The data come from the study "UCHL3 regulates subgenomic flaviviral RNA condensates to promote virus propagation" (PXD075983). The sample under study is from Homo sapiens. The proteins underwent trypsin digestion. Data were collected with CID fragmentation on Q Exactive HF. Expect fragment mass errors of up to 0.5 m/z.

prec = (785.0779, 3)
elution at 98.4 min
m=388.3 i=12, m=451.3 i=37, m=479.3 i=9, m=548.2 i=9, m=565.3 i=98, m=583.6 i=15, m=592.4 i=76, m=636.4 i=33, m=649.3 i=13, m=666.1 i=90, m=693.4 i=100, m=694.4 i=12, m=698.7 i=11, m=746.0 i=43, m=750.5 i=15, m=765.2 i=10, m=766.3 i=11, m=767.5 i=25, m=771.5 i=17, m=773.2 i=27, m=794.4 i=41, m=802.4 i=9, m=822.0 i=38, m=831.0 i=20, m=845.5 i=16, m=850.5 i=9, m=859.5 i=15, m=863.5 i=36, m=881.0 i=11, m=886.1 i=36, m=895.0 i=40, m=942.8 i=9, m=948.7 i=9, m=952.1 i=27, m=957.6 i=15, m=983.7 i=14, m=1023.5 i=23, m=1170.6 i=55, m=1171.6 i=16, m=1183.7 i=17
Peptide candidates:
- ITHSPLTIC[Carbamidomethyl]FPEYTGANK[TMTpro] [confident]
Modifications: carbamidomethylation on C9 and a TMTpro tag on K18 | Precursor mass error: +0.4 ppm | Share of listed intensity explained: 87% | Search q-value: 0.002 | Protein: Guanine nucleotide-binding protein G(i) subunit alpha-2 (GNAI2, P04899) | Location: 279-296
Fragment assignments: 451.3 is y(1)+ | 565.3 is y(2)+ | 636.4 is y(3)+ | 693.4 is y(4)+ | 794.4 is y(5)+ | 957.6 is y(6)+ | 479.3 is y(6)++ | 1183.7 is y(8)+ | 592.4 is y(8)++ | 666.1 is y(9)++ | 746.0 is y(10)++ | 802.4 is y(11)++ | 649.3 is b(6)+ | 750.5 is b(7)+ | 863.5 is b(8)+ | 1023.5 is b(9)+ | 1170.6 is b(10)+ | 698.7 is b(12)++ | 831.0 is b(14)++ | 859.5 is b(15)++ | 895.0 is b(16)++ | 952.1 is b(17)++ | 548.2 is y(2)-NH3+ | 845.5 is b(8)-H2O+ | 771.5 is b(13)-H2O++ | 822.0 is b(14)-H2O++ | 850.5 is b(15)-H2O++ | 886.1 is b(16)-H2O++ | 694.4 is y(4)+ isotope | 1171.6 is b(10)+ isotope